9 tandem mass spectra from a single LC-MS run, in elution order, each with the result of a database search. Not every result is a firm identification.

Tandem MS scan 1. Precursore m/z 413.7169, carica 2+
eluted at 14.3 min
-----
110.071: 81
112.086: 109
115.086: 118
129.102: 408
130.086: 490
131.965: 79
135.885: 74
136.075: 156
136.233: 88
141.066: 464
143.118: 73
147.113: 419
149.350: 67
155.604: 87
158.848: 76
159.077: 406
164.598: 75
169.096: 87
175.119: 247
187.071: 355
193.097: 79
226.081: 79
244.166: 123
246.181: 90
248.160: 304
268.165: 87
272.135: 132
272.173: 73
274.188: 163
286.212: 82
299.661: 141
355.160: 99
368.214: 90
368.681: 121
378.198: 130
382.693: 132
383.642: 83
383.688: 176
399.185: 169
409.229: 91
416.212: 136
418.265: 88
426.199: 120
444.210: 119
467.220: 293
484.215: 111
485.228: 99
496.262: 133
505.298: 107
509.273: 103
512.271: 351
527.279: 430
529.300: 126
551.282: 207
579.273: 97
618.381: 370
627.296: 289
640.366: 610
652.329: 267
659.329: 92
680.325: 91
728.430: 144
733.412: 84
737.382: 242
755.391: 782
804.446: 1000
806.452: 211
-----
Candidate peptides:
- ADLSGITK + a sodium ion in place of a proton (+21.982 Da) (site open) (confidence 0.90)
Ions assigned: 129.102 y1-18 | 130.086 y1-17 | 147.113 y1 | 248.160 y2 | 378.198 y7^2+ | 418.265 y4 | 505.298 y5 | 551.282 a6 | 579.273 b6 | 618.381 y6 | 652.329 a7 | 680.325 b7 | 737.382 y7-18 | 755.391 y7

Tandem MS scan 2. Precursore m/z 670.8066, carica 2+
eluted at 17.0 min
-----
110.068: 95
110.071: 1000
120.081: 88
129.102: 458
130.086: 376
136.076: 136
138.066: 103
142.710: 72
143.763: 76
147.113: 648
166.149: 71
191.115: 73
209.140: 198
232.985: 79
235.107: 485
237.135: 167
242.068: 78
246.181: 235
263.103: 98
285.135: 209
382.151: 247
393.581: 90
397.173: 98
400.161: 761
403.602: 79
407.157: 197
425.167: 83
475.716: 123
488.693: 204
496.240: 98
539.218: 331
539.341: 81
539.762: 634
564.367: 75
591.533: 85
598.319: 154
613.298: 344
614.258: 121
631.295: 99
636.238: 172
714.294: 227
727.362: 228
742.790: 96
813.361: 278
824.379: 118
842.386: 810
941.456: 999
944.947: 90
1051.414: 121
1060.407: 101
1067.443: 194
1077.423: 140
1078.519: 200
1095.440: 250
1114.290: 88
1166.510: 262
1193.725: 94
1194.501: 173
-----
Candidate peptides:
- DFHVDEQTTVK plus a sodium ion in place of a proton (+21.982 Da), site not determined (confidence 0.90)
Ions assigned: 110.071 H immonium | 120.081 F immonium | 129.102 y1-18 | 130.086 y1-17 | 147.113 y1 | 209.140 internal HV-28 | 235.107 a2 | 237.135 internal HV | 246.181 y2 | 263.103 b2 | 285.135 internal FH | 382.151 b3-18 | 400.161 b3 | 488.693 b8-18^2+ | 539.218 b9-18^2+ | 539.762 y9^2+ | 613.298 y10^2+ | 614.258 b5 | 727.362 y6 | 824.379 y7-18 | 842.386 y7 | 941.456 y8 | 1067.443 a9 | 1077.423 b9-18 | 1078.519 y9 | 1095.440 b9 | 1166.510 a10 | 1194.501 b10

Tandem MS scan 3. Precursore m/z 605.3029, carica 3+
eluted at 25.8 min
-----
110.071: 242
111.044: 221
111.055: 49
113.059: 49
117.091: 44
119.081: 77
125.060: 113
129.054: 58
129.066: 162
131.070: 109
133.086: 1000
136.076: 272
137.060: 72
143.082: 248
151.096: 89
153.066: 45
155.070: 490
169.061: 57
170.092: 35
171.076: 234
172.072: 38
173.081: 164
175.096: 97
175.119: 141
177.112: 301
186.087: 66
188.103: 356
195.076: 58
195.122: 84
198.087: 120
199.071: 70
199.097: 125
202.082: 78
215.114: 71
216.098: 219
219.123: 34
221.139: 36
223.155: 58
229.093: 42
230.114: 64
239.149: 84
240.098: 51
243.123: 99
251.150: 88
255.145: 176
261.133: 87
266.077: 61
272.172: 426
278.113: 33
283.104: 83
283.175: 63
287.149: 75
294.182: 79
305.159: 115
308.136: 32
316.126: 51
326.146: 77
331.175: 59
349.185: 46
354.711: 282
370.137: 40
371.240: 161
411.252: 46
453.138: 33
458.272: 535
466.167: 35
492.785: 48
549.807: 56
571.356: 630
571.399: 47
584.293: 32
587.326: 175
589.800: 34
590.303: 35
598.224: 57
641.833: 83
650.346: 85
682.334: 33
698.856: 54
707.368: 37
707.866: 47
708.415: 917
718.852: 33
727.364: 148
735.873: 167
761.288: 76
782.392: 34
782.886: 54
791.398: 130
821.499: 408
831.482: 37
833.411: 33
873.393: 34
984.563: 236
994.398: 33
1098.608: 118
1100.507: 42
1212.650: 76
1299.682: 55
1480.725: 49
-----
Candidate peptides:
- NTQGNSNNYLHLSVPR (confidence 0.99)
Ions assigned: 110.071 H immonium | 136.076 Y immonium | 172.072 internal GN | 175.119 y1 | 186.087 internal QG | 188.103 a2 | 198.087 b2-18 | 199.071 b2-17 | 202.082 internal NS | 216.098 b2 | 223.155 internal LH-28 | 229.093 internal NN | 230.114 internal TQ | 251.150 internal LH | 255.145 y2-17 | 272.172 y2 | 278.113 internal NY | 316.126 internal NSN | 326.146 b3-18 | 354.711 y6^2+ | 371.240 y3 | 411.252 y7^2+ | 458.272 y4 | 492.785 y8^2+ | 549.807 y9^2+ | 571.356 y5 | 641.833 y11-17^2+ | 650.346 y11^2+ | 698.856 y12-17^2+ | 707.368 y12^2+ | 707.866 y12^2+ M+1 | 708.415 y6 | 727.364 y13-17^2+ | 735.873 y13^2+ | 791.398 y14-17^2+ | 821.499 y7 | 984.563 y8 | 1098.608 y9 | 1212.650 y10 | 1299.682 y11

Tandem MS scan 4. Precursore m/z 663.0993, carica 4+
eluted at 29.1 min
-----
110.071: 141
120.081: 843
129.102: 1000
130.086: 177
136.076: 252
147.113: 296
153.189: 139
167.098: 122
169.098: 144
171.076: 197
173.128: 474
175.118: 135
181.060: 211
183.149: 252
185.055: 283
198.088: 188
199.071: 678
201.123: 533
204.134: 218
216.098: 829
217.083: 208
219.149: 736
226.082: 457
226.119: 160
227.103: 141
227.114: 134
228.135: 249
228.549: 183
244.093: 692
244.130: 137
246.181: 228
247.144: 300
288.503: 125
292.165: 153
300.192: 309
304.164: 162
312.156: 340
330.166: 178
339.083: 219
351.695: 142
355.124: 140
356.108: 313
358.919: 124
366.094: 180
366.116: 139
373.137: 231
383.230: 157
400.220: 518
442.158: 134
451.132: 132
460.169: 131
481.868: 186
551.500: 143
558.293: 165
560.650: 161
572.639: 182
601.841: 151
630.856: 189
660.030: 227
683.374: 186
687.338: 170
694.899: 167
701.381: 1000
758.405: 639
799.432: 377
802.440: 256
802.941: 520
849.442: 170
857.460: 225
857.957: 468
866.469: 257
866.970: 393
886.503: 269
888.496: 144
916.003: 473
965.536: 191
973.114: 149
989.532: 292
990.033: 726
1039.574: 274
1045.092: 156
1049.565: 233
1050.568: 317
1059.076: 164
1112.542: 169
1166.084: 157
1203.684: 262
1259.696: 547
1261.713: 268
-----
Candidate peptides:
- NEESLVFVQTDKPIYK(cam)PEQTVK (confidence 0.50)
- NEESLVFVQTDKPIYKPE(cam)QTVK (confidence 0.20)
The peaks do not settle the modification site.
Ions assigned (first sequence): 120.081 F immonium | 129.102 y1-18 | 130.086 y1-17 | 136.076 Y immonium | 147.113 y1 | 216.098 a2 | 226.082 b2-18 | 244.093 b2 | 246.181 y2 | 300.192 internal SLV | 312.156 internal ESL-18 | 330.166 internal ESL | 355.124 b3-18 | 356.108 b3-17 | 373.137 b3 | 442.158 b4-18 | 460.169 b4 | 660.030 y16^3+ | 683.374 y6-18 | 687.338 b12-17^2+ | 701.381 y6 | 802.440 y13^2+ | 857.460 y14-18^2+ | 857.957 y14-17^2+ | 866.469 y14^2+ | 866.970 y14^2+ M+1 | 886.503 y7 | 916.003 y15^2+ | 989.532 y16^2+ | 1049.565 y8 | 1259.696 y10

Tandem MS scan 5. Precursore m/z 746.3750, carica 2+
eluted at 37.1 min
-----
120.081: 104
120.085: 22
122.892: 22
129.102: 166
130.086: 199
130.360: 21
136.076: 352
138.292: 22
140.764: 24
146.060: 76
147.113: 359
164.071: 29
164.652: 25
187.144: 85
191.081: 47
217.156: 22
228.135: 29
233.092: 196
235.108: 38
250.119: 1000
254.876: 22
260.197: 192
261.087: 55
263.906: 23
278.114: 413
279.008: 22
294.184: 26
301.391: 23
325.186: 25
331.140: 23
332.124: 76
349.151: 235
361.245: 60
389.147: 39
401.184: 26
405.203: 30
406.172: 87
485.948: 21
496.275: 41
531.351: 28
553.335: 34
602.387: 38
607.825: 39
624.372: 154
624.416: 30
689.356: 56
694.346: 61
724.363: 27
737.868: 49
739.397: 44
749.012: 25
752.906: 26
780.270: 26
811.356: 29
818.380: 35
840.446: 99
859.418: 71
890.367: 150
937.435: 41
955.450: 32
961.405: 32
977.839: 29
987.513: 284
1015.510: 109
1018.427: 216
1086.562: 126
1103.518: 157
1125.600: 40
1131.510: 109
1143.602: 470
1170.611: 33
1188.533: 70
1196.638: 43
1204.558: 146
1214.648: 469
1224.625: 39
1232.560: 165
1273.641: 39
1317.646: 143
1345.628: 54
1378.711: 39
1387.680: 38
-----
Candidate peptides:
- NYAGVFTDAGLTLK plus a sodium ion in place of a proton (+21.982 Da), site not determined (confidence 0.90)
Ions assigned: 120.081 F immonium | 129.102 y1-18 | 130.086 y1-17 | 136.076 Y immonium | 147.113 y1 | 228.135 internal AGV | 235.108 internal YA | 250.119 a2 | 260.197 y2 | 261.087 b2-17 | 278.114 b2 | 331.140 b3-18 | 332.124 b3-17 | 349.151 b3 | 361.245 y3 | 389.147 b4-17 | 406.172 b4 | 531.351 y5 | 602.387 y6 | 607.825 y12^2+ | 689.356 y13^2+ | 737.868 precursor-17^2+ | 739.397 y7 | 840.446 y8 | 890.367 b8 | 961.405 b9 | 987.513 y9 | 1018.427 b10 | 1103.518 a11 | 1125.600 y11-18 | 1131.510 b11 | 1143.602 y11 | 1196.638 y12-18 | 1204.558 a12 | 1214.648 y12 | 1232.560 b12

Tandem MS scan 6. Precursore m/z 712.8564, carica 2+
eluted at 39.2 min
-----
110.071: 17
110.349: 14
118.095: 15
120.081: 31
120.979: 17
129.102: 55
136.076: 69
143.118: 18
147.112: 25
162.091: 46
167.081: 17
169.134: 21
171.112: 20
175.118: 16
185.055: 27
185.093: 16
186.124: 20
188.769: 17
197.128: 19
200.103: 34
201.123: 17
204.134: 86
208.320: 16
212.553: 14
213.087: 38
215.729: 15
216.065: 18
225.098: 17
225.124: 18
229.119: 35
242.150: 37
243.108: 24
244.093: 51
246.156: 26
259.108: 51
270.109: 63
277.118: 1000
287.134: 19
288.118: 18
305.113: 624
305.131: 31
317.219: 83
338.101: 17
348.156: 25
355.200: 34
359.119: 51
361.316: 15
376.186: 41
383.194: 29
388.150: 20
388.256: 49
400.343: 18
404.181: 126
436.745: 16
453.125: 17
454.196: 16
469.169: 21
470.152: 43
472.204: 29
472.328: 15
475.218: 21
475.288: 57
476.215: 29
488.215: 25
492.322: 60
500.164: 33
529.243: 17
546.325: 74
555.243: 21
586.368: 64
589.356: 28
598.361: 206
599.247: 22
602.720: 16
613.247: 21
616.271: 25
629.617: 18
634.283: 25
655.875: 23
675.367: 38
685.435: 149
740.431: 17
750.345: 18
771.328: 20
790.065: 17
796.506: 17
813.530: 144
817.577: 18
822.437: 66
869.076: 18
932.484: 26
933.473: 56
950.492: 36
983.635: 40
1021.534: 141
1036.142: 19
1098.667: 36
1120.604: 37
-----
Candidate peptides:
- (+26)-DYVAQFEASALGK (confidence 0.85)
Ions assigned: 120.081 F immonium | 129.102 y1-18 | 136.076 Y immonium | 143.118 internal VA-28 | 147.112 y1 | 171.112 internal VA | 186.124 y2-18 | 200.103 internal AQ | 204.134 y2 | 242.150 internal ALG | 270.109 internal EAS-18 | 277.118 a2 | 288.118 internal EAS | 305.113 b2 | 317.219 y3 | 348.156 internal FEA | 376.186 a3 | 388.256 y4 | 404.181 b3 | 475.218 b4 | 475.288 y5 | 476.215 internal AQFE | 546.325 y6 | 675.367 y7 | 750.345 b6 | 822.437 y8 | 932.484 y9-18 | 933.473 y9-17 | 950.492 y9 | 1021.534 y10 | 1120.604 y11

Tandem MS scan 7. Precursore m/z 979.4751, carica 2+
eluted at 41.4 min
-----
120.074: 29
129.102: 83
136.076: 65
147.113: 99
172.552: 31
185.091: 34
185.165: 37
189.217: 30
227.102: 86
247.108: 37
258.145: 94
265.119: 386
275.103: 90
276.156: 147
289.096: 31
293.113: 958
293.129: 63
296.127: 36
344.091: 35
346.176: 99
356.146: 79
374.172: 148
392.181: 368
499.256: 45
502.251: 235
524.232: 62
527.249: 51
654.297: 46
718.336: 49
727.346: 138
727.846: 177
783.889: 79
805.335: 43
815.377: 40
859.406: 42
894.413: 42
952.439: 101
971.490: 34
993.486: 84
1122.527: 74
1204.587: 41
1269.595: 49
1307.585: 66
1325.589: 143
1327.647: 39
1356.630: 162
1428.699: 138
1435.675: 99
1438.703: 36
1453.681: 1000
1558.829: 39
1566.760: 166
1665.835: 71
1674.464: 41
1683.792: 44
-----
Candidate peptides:
- EYVLPSFEVQLEPEEK with a sodium ion in place of a proton (+21.982 Da); the site is not settled (confidence 0.90)
Ions assigned: 129.102 y1-18 | 136.076 Y immonium | 147.113 y1 | 185.091 internal PS | 227.102 internal PE | 258.145 y2-18 | 265.119 a2 | 275.103 b2-18 | 276.156 y2 | 293.113 b2 | 356.146 internal PEE | 374.172 b3-18 | 392.181 b3 | 502.251 y4 | 718.336 y12-18^2+ | 727.346 y12^2+ | 727.846 y12^2+ M+1 | 783.889 y13^2+ | 894.413 y7 | 993.486 y8 | 1122.527 y9 | 1269.595 y10 | 1356.630 y11 | 1435.675 y12-18 | 1453.681 y12 | 1566.760 y13 | 1665.835 y14

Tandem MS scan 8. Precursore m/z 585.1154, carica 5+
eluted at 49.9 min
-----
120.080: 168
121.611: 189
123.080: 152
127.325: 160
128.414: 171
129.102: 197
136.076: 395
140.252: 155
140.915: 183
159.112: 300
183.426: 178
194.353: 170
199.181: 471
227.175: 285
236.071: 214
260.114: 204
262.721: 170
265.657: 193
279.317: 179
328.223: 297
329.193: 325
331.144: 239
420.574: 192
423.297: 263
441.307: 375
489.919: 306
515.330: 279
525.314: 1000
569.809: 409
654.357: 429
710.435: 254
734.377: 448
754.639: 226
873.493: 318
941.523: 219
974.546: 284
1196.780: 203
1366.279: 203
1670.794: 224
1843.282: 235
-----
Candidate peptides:
- IITILEEEVQVSVC(cam)GLYTYGKPVPGR isolated at M+1 (confidence 0.90)
Ions assigned: 136.076 Y immonium | 199.181 a2 | 227.175 b2 | 328.223 b3 | 329.193 y3 | 331.144 internal C(cam)GL | 423.297 b4-18 | 441.307 b4 | 489.919 y13^3+ | 525.314 y5 | 654.357 y12^2+ | 710.435 y7 | 734.377 y13^2+ | 873.493 y8 | 941.523 b8 | 974.546 y9

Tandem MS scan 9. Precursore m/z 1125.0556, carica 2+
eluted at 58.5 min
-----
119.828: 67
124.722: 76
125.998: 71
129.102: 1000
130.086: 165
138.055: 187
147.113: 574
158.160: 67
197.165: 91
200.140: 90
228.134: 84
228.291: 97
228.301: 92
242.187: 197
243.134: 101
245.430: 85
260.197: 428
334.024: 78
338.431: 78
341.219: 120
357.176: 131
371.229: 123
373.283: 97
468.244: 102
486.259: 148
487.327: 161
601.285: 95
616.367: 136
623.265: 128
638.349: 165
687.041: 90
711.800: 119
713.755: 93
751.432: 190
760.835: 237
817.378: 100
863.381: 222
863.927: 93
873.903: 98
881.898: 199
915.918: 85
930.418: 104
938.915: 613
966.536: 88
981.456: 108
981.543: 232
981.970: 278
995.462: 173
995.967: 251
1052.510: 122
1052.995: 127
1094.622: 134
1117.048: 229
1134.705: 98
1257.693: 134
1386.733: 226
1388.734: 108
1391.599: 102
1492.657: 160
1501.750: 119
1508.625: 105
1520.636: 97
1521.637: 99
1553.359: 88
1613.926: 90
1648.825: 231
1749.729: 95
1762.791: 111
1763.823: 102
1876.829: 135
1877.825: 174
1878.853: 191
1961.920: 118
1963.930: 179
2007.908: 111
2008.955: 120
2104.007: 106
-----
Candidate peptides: not identified

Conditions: The specimen is from Homo sapiens. The sample: strain: TC-71; material: extracellular vesicles from cell culture medium; health: Ewing sarcoma; medium: IMDM with 10% vesicle-depleted fetal bovine serum; time: 24 h conditioning; extract: RIPA lysate, tryptic digest. Proteolytic enzyme: trypsin. For these measurements the instrument was Q Exactive.